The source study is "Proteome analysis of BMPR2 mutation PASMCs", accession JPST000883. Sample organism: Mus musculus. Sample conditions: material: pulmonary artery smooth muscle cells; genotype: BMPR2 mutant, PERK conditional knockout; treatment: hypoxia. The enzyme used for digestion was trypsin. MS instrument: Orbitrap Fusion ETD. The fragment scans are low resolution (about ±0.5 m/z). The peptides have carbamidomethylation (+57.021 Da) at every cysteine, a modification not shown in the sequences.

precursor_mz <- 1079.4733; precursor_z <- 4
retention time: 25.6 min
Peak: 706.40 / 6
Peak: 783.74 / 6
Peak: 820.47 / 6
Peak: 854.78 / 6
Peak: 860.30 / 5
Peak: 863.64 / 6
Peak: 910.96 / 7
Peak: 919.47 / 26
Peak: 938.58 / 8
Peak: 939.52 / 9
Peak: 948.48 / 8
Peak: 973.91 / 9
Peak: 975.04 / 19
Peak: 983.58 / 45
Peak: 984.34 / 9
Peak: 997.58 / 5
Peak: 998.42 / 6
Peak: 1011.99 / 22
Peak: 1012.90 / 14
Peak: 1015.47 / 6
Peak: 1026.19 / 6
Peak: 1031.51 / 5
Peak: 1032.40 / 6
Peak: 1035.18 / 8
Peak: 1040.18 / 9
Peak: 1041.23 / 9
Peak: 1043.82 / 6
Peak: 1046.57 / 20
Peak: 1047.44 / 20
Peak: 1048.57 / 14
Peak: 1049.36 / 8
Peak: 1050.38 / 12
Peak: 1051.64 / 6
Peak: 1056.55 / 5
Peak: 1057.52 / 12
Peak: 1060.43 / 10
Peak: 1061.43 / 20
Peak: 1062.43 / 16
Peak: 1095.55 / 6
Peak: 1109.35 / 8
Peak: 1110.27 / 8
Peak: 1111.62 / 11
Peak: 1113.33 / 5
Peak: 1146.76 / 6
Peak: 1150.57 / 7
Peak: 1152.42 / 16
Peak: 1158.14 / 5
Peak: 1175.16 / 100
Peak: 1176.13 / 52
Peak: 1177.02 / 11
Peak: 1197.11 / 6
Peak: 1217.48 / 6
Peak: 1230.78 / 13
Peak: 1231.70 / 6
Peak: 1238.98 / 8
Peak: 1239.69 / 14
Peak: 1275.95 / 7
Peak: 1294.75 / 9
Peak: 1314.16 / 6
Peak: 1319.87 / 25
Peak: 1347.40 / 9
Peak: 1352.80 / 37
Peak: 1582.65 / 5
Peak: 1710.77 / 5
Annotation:
860.30 → b7
919.47 → b15++
939.52 → b8-H2O
983.58 → b16++
997.58 → y27+++
1011.99 → y19++
1040.18 → b27+++
1050.38 → y10-NH3
1152.42 → y31+++
1175.16 → y22++
1230.78 → b21++
1238.98 → y23++
Peptide: MQVDQEEPHTEEQQQQPQTPAENKAESEEMETSQAGSK at M+1
Confidence: highly likely, 85%
Alternative assignments: anything else (less likely, 15%)
PTMs: none | Elemental formula: C173H273N51O74S2 | Share of listed intensity explained: 33% | Organism: Mus musculus | Stretches of unproven order: M1-E7, P8-E11, E12-Q15, P17-T19, P20-A21, E22-S27, E28-K38